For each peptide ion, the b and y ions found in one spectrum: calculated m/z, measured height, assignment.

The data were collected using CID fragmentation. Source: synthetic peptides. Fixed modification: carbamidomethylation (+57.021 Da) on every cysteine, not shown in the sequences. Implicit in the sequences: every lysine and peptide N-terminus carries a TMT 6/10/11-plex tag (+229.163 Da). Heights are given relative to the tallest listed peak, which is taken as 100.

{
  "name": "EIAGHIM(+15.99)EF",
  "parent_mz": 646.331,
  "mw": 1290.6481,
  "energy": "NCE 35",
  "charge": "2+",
  "masses": [997.5338, 933.4499, 850.4984, 820.3658, 749.3287, 737.4144, 692.3073, 600.3555, 563.7919, 555.2483, 543.3340, 499.2705, 472.2969, 467.2286, 442.1642, 425.7528, 369.2108, 359.2128],
  "heights": [1, 2, 41, 3, 4, 38, 3, 10, 100, 8, 6, 78, 5, 13, 18, 27, 27, 2],
  "ann": ["b7", "y8", "b6", "y7", "y6", "b5", "y5", "b4", "b8^2+", "y4", "b3", "b7^2+", "b2", "y8^2+", "y3", "b6^2+", "b5^2+", "b1"]
}

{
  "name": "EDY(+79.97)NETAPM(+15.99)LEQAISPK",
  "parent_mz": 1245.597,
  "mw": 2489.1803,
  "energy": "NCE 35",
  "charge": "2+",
  "masses": [1930.8344, 1817.7502, 1773.9254, 1746.7131, 1659.8824, 1618.6545, 1530.8398, 1489.6119, 1429.7922, 1376.5278, 1358.7551, 1261.7024, 1229.4924, 1132.4397, 1114.6670, 1061.4026, 1001.5829, 960.3549, 872.5403, 831.3123, 830.4449, 744.4817, 717.2694, 673.4446, 560.3605, 474.2397, 473.3285, 376.2757, 359.2128],
  "heights": [46, 8, 3, 12, 4, 19, 17, 8, 22, 6, 100, 2, 3, 90, 97, 17, 18, 29, 24, 14, 1, 19, 6, 16, 64, 29, 69, 15, 3],
  "ann": ["b14", "b13", "y14", "b12", "y13", "b11", "y12", "b10", "y11", "b9", "y10", "y9", "b8", "b7", "y8", "b6", "y7", "b5", "y6", "b4", "y13^2+", "y5", "b3", "y4", "y3", "b2", "y2", "y1", "b1"]
}

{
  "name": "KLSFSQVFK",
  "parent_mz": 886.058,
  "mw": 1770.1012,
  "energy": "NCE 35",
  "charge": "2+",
  "masses": [1395.8401, 1248.7716, 1184.6876, 1149.7032, 1071.6036, 1021.6447, 984.5716, 934.6126, 837.5032, 787.5442, 750.4711, 700.5121, 698.4236, 624.8895, 622.4125, 587.4281, 575.3552, 523.3442, 511.3260, 467.8099, 376.2757, 375.7392],
  "heights": [57, 77, 87, 56, 70, 17, 28, 22, 41, 23, 17, 41, 14, 27, 33, 100, 35, 81, 3, 1, 50, 3],
  "ann": ["b8", "b7", "y8", "b6", "y7", "b5", "y6", "b4", "y5", "b3", "y4", "b2", "b8^2+", "b7^2+", "y3", "b1", "b6^2+", "y2", "b5^2+", "b4^2+", "y1", "y4^2+"]
}

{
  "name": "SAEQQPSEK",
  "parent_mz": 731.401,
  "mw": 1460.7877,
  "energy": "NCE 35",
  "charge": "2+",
  "masses": [1145.6000, 1086.5265, 1074.5629, 957.4839, 945.5203, 817.4617, 773.3991, 689.4031, 645.3405, 592.3503, 573.3036, 517.2819, 505.3183, 388.2393, 376.2757, 317.2022],
  "heights": [10, 16, 8, 3, 16, 9, 65, 100, 26, 4, 1, 25, 5, 12, 22, 6],
  "ann": ["y8", "b8", "y7", "b7", "y6", "y5", "b5", "y4", "b4", "y3", "y8^2+", "b3", "y2", "b2", "y1", "b1"]
}

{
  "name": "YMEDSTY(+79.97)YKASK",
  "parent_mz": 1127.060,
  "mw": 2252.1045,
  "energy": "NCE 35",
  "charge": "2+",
  "masses": [1877.8433, 1860.8855, 1790.8113, 1729.8450, 1719.7742, 1600.8024, 1485.7755, 1398.7434, 1362.5162, 1297.6958, 1199.4529, 1054.6661, 956.4233, 939.4253, 930.9464, 895.9092, 891.6028, 860.3907, 855.3756, 800.9048, 768.3436, 743.3914, 653.3166, 534.3448, 524.2740, 463.3078, 393.2336, 376.2757],
  "heights": [1, 5, 7, 1, 4, 7, 54, 4, 2, 3, 5, 22, 4, 3, 8, 4, 10, 2, 7, 2, 100, 12, 17, 8, 9, 7, 9, 4],
  "ann": ["b11", "y11", "b10", "y10", "b9", "y9", "y8", "y7", "b8", "y6", "b7", "y5", "b6", "b11^2+", "y11^2+", "b10^2+", "y4", "b9^2+", "b5", "y9^2+", "b4", "y8^2+", "b3", "y3", "b2", "y2", "b1", "y1"]
}

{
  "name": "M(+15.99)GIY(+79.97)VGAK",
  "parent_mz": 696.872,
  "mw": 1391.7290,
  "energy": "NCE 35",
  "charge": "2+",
  "masses": [1017.4678, 1016.5379, 959.5165, 946.4307, 889.4092, 846.4324, 790.3408, 603.4027, 547.3112, 504.3343, 447.3128, 434.2271, 377.2056, 376.2757, 302.2050],
  "heights": [61, 100, 19, 17, 16, 46, 13, 24, 27, 45, 25, 16, 46, 41, 1],
  "ann": ["b7", "y7", "y6", "b6", "b5", "y5", "b4", "y4", "b3", "y3", "y2", "b2", "b1", "y1", "y4^2+"]
}

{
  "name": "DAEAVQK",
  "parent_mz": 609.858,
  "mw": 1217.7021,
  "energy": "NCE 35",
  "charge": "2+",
  "masses": [874.5195, 843.4410, 803.4824, 715.3824, 674.4398, 616.3140, 603.4027, 545.2769, 504.3343, 416.2343, 376.2757, 345.1971, 337.7236],
  "heights": [54, 42, 33, 66, 81, 40, 46, 100, 68, 24, 63, 55, 1],
  "ann": ["y6", "b6", "y5", "b5", "y4", "b4", "y3", "b3", "y2", "b2", "y1", "b1", "y4^2+"]
}

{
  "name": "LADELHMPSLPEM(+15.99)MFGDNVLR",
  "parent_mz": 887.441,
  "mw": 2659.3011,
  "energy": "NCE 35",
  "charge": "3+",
  "masses": [1752.8118, 1621.7712, 1524.7185, 1437.6865, 1336.7133, 1324.6024, 1243.6021, 1227.5497, 1223.6292, 1187.0599, 1159.5343, 1137.5258, 1098.5071, 1080.5043, 1039.5444, 1022.9908, 994.4801, 951.4717, 908.5039, 876.9095, 855.4257, 820.4312, 811.3893, 781.9080, 771.4450, 717.3867, 673.3628, 668.8602, 658.3609, 616.3413, 614.2784, 568.8022, 529.3184, 520.2758, 501.3144, 454.7556, 414.2914, 343.2543],
  "heights": [6, 57, 4, 4, 12, 100, 14, 4, 2, 2, 10, 4, 12, 27, 86, 4, 14, 10, 59, 10, 18, 20, 59, 10, 100, 4, 20, 45, 57, 4, 4, 4, 41, 59, 25, 6, 4, 6],
  "ann": ["y15", "y14", "y13", "y12", "b10", "y11", "b20^2+", "y10", "b9", "b19^2+", "y20^2+", "b18^2+", "y9", "b17^2+", "b7", "b16^2+", "b15^2+", "y8", "b6", "y15^2+", "b13^2+", "y7", "y14^2+", "b12^2+", "b5", "b11^2+", "y6", "b10^2+", "b4", "y5", "y10^2+", "b8^2+", "b3", "b7^2+", "y4", "b6^2+", "b2", "b1"]
}

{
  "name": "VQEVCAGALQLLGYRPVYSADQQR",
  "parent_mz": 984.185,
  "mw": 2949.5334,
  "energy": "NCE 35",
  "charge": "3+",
  "masses": [1511.8453, 1398.7612, 1388.7181, 1324.6888, 1311.6583, 1285.6772, 1260.6595, 1247.6290, 1203.1461, 1183.1077, 1167.6276, 1157.6187, 1133.5735, 1124.1115, 1063.5167, 1053.5582, 1044.5345, 1042.5798, 1018.0396, 993.0457, 973.4974, 966.4639, 954.0103, 944.5192, 916.4760, 897.4683, 867.3955, 845.4388, 833.4390, 720.3549, 704.3322, 691.8442, 685.4082, 586.3398, 546.2631, 457.2972, 431.2361, 329.2386],
  "heights": [3, 28, 16, 3, 100, 3, 93, 14, 5, 26, 4, 6, 16, 4, 15, 8, 10, 5, 11, 1, 3, 4, 5, 16, 5, 1, 3, 5, 3, 2, 3, 1, 9, 13, 1, 6, 25, 11],
  "ann": ["b12", "b11", "b23^2+", "b22^2+", "y23^2+", "b10", "b21^2+", "y22^2+", "b20^2+", "y21^2+", "b19^2+", "b9", "y20^2+", "b18^2+", "y9", "y19^2+", "b8", "b17^2+", "y18^2+", "b16^2+", "b7", "y8", "y16^2+", "b15^2+", "b6", "y15^2+", "y7", "b5", "y14^2+", "y12^2+", "y6", "y11^2+", "b4", "b3", "y4", "b2", "y3", "b1"]
}

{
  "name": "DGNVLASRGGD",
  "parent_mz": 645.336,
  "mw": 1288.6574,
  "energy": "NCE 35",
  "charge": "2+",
  "masses": [1042.5842, 945.4749, 888.4534, 886.4832, 799.4511, 774.4105, 728.4140, 675.3420, 615.3300, 578.8173, 562.2579, 550.3065, 521.7958, 516.2615, 491.2209, 473.2411, 404.1888, 402.2186, 387.7089, 345.1971, 248.0877],
  "heights": [7, 100, 21, 21, 60, 16, 72, 25, 67, 62, 24, 8, 57, 28, 13, 6, 4, 8, 2, 71, 11],
  "ann": ["b8", "y10", "y9", "b7", "b6", "y8", "b5", "y7", "b4", "b10^2+", "y6", "b9^2+", "b8^2+", "b3", "y5", "y10^2+", "y4", "b2", "y8^2+", "b1", "y3"]
}

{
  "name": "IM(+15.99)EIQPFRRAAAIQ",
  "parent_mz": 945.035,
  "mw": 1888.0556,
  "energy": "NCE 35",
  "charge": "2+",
  "masses": [1558.8726, 1270.7379, 1260.6971, 1157.6538, 1029.5952, 872.0005, 860.4749, 815.4584, 785.4741, 779.9399, 773.9116, 744.4213, 732.4163, 708.9028, 700.3939, 635.8726, 629.3729, 619.3323, 343.2543],
  "heights": [6, 39, 6, 6, 17, 100, 11, 44, 6, 17, 6, 11, 11, 17, 22, 39, 22, 22, 11],
  "ann": ["b11", "y11", "b8", "y10", "y9", "b13^2+", "b5", "b12^2+", "y7", "b11^2+", "y13^2+", "b10^2+", "b4", "b9^2+", "y12^2+", "y11^2+", "y6", "b3", "b1"]
}

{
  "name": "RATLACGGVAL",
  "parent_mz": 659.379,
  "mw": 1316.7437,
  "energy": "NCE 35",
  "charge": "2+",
  "masses": [1186.6564, 1115.6193, 1016.5508, 959.5294, 902.5079, 742.4773, 671.4402, 593.8318, 576.2810, 558.3561, 508.7791, 480.2683, 457.3084, 451.7576, 416.2504, 386.2713, 371.7423, 203.1390],
  "heights": [2, 13, 20, 3, 3, 11, 5, 82, 3, 100, 49, 9, 1, 8, 1, 3, 1, 2],
  "ann": ["b10", "b9", "b8", "b7", "b6", "b5", "b4", "b10^2+", "y6", "b3", "b8^2+", "b7^2+", "b2", "b6^2+", "y5", "b1", "b5^2+", "y2"]
}

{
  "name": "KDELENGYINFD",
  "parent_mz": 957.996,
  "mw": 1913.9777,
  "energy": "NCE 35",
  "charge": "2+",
  "masses": [1520.8361, 1407.7521, 1244.6887, 1213.5371, 1187.6672, 1073.6243, 944.5817, 891.4774, 842.3679, 831.4976, 817.9431, 760.9217, 728.3250, 704.3796, 702.4550, 622.8480, 594.3373, 587.4281],
  "heights": [6, 8, 3, 1, 8, 15, 4, 31, 1, 5, 100, 54, 1, 45, 21, 27, 6, 4],
  "ann": ["b9", "b8", "b7", "y10", "b6", "b5", "b4", "b11^2+", "y7", "b3", "b10^2+", "b9^2+", "y6", "b8^2+", "b2", "b7^2+", "b6^2+", "b1"]
}